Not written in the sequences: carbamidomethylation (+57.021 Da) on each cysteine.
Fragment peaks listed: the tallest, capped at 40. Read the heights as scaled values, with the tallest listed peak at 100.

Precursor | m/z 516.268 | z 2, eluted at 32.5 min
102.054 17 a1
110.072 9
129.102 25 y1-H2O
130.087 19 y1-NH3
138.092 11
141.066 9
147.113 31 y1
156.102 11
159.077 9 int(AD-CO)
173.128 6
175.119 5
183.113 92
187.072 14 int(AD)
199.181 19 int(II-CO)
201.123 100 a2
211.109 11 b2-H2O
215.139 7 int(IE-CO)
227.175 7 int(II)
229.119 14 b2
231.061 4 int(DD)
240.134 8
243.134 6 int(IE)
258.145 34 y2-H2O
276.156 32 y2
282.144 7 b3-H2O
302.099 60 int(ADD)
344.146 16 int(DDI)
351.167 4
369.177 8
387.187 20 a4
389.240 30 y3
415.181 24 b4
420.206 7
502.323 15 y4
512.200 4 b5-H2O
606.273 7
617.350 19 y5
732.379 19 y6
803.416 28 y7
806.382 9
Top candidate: EVADDIIEK
Match confidence: 0.99
Intensity explained: 76%; Protein match: Pyruvate, phosphate dikinase (ppdK, S6A7V9); Residues: 740-748; Measured neutral mass: 1030.521 Da; Order not fixed by the main ion series: E1-V2

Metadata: Sample conditions: organism: Treponema pedis; material: cell pellet. Digestion: trypsin. The mass spectrometer used for acquisition was Q Exactive.